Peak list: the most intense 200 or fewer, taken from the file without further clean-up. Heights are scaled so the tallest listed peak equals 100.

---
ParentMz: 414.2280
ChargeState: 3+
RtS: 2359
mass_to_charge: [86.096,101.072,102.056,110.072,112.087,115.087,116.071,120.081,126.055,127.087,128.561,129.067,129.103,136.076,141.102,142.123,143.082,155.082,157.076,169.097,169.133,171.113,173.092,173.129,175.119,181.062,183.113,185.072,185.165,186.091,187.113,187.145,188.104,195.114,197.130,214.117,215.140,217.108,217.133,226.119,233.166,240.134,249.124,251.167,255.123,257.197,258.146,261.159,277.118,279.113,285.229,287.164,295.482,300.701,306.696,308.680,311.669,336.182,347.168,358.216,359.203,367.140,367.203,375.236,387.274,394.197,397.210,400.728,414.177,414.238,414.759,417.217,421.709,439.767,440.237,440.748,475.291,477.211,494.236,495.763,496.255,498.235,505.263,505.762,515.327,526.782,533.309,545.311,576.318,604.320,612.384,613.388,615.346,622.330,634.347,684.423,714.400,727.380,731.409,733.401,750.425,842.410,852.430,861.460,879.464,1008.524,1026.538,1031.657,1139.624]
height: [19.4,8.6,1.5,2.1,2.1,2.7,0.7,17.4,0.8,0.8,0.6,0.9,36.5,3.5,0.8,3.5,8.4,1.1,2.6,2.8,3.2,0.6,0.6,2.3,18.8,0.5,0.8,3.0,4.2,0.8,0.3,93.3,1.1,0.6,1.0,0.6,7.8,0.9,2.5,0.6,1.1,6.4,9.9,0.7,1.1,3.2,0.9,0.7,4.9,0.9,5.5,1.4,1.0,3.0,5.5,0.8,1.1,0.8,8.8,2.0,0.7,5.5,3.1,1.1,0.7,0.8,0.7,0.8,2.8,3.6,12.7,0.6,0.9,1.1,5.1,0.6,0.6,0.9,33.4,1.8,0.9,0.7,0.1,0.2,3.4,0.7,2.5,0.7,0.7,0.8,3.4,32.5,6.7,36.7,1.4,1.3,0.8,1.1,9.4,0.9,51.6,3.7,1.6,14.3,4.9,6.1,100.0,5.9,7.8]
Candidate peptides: {"TIFEKKFGDR": "confident"}
Mods: none
Elemental formula: C57H89N15O16
Calculated mass: 1239.6612 Da
Error: +0.8 ppm
Backbone bonds with an ion: 8 of 9
Protein's organism: Homo sapiens
Neutral mass: 1239.662 Da
Fragment ions: imm(L/I) = 86.096, imm(E) = 102.056, imm(R-NH3) = 112.087, imm(F) = 120.081, y1 = 175.119, a2 = 187.145, b2-H2O = 197.130, b2 = 215.140, IF-CO internal = 233.166, EK-H2O internal = 240.134, FE-CO internal = 249.124, KK internal = 257.197, EK internal = 258.146, IF internal = 261.159, FE internal = 277.118, y5(2+) = 311.669, y3 = 347.168, y6-NH3(2+) = 367.203, y7(2+) = 440.237, y4-NH3 = 477.211, y4 = 494.236, y8-NH3(2+) = 505.263, FEKK internal = 533.309, y5-H2O = 604.320, y5 = 622.330, y6-NH3 = 733.401, y6 = 750.425, y7-H2O = 861.460, y7 = 879.464, y8-H2O = 1008.524, y8 = 1026.538, y9 = 1139.624

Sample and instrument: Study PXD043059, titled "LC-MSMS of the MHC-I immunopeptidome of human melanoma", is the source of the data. Species sampled: Homo sapiens. Conditions of this sample: extract: MHC class I immunoprecipitated peptides. Was there a digestion step? No, the peptides were measured without protease treatment. The experiment used orbitrap as its mass spectrometer.